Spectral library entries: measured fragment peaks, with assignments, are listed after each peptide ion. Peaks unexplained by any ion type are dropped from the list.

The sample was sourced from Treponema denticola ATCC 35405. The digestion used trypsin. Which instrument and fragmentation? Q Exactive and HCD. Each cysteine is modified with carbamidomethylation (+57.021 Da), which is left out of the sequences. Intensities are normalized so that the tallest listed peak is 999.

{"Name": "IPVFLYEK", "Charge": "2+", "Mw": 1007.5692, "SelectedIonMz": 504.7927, "peak_mz": [169.134,699.371,197.129,439.219,344.197,147.113,798.440,258.145,129.102,276.156,261.160,136.076,247.144,552.303,130.086,120.081,457.281,183.150,233.165,360.229,293.114,895.490,211.144,448.250,429.285,424.224,219.150,265.118,620.344,406.199], "h": [999,570,478,464,365,291,248,244,243,243,239,230,214,206,201,170,168,163,150,138,126,116,115,97,84,80,76,69,50,40], "annotation": ["int(PV-CO)","y5","int(PV)","y3","int(PVF)","y1","y6","y2-H2O","y1-H2O","y2","int(FL)","immonium Y","int(VF)","y4","y1-NH3","immonium F","b4","a2","int(FL-CO)","int(VFL)","int(YE)","y7","b2","y7^2+","a4","int(FLY)","int(VF-CO)","int(YE-CO)","int(PVFLY)","int(LYE)"]}
Reliability: confident

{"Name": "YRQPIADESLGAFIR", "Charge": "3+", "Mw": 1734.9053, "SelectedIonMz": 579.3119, "peak_mz": [563.331,120.081,175.119,448.231,844.432,136.076,763.451,676.416,276.134,303.146,320.171,1042.497,630.376,658.369,506.310,271.176,729.405,435.273,158.093,701.412,217.082,187.072,245.077,973.475,1060.512], "h": [999,673,429,423,351,279,212,197,173,163,163,162,159,154,148,132,131,107,102,96,96,95,95,92,85], "annotation": ["y5","immonium F","y1","b3","b7","immonium Y","y7","y6","int(GAF)","b2-NH3","b2","b9-H2O","a5","b5","y4","y2-NH3","b6","y3","y1-NH3","a6","int(ES)","int(AD)","int(DE)","b8","b9"]}
Reliability: confident

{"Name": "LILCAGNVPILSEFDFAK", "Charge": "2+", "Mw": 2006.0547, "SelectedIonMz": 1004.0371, "peak_mz": [1166.611,227.176,199.181,843.389,274.122,627.315,211.144,345.159,956.473,365.219,403.140,129.102,120.081,324.228,183.149,232.075,480.245,756.359,340.260,289.097,342.178,147.113,540.305,133.043,1436.747,387.207,218.150,479.179,1265.679,204.080], "h": [999,854,746,329,300,283,277,260,257,242,242,225,209,204,202,191,175,169,161,146,143,136,136,133,118,117,112,99,96,88], "annotation": ["y10","b2","a2","y7","int(LC)","y5","int(PI)","int(LCA)","y8","y3","int(CAGN)","y1-H2O","immonium F","int(PIL)","int(PI-CO)","int(CA)","y4","y6","b3","int(CAG)","int(AGNV)","y1","int(PILSE)","immonium C(cam)","y13","int(ILC)","y2","int(SEFD)","y11","int(CA-CO)"]}
Reliability: confident

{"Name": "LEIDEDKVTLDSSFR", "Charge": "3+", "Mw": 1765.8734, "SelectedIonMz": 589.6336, "peak_mz": [215.139,825.411,496.252,243.134,924.479,611.279,244.129,724.363,175.119,229.118,245.077,120.081,360.104,1052.573,201.124,217.082,1167.606,409.218,305.161,473.188,454.233,158.093,1411.673,322.188,906.471,807.401,183.113], "h": [999,862,691,475,447,313,220,216,204,196,174,117,116,111,99,83,76,66,65,64,58,54,53,53,49,48,48], "annotation": ["a2","y7","y4","b2","y8","y5","int(DK)","y6","y1","int(ID)","int(DE)","immonium F","int(DED)","y9","int(VT)","int(DE-CO)","y10","y3","y2-NH3","int(IDED)","y8-NH3^2+","y1-NH3","y12","y2","y8-H2O","y7-H2O","int(VT-H2O)"]}
Reliability: confident

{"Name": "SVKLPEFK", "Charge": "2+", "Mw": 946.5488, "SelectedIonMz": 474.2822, "peak_mz": [129.102,159.113,520.277,294.182,120.081,147.113,227.103,130.086,374.172,633.365,428.288,761.456,187.108,276.171,199.108,405.215,211.144,340.187,615.355,410.278], "h": [999,653,408,375,367,284,221,214,129,120,88,71,66,65,61,54,44,43,31,31], "annotation": ["y1-H2O","a2","y4","y2","immonium F","y1","int(PE)","y1-NH3","int(PEF)","y5","b4","y6","b2","y2-H2O","int(PE-CO)","y3-H2O","int(LP)","int(LPE)","y5-H2O","b4-H2O"]}
Reliability: confident